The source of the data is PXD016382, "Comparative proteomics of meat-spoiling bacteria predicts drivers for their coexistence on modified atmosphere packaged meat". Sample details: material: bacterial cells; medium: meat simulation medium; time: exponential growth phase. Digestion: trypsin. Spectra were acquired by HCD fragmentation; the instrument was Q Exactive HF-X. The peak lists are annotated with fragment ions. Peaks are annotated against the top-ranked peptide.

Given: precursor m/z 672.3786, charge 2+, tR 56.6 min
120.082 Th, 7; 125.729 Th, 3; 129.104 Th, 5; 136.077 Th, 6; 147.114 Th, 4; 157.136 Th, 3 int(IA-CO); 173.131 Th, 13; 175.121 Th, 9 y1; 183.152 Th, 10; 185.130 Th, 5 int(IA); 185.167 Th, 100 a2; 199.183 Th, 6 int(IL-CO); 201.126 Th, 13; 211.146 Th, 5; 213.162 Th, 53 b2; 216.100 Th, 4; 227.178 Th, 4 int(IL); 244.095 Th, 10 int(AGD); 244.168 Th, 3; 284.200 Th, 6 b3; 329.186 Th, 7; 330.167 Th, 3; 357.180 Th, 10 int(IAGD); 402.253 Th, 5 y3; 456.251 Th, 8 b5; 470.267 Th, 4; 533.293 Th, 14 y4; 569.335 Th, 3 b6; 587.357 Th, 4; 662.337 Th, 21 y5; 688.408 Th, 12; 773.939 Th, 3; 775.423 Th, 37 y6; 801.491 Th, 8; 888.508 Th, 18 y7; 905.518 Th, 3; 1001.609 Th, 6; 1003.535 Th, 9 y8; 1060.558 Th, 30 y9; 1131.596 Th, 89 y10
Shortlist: {"VIAGDILEMNLR": 0.99}
Theoretical neutral mass: 1342.7279 Da
Precursor mass error: +11.0 ppm
Taxon: Leuconostoc gelidum
Residues the ladder does not order: V1-I2, N10-L11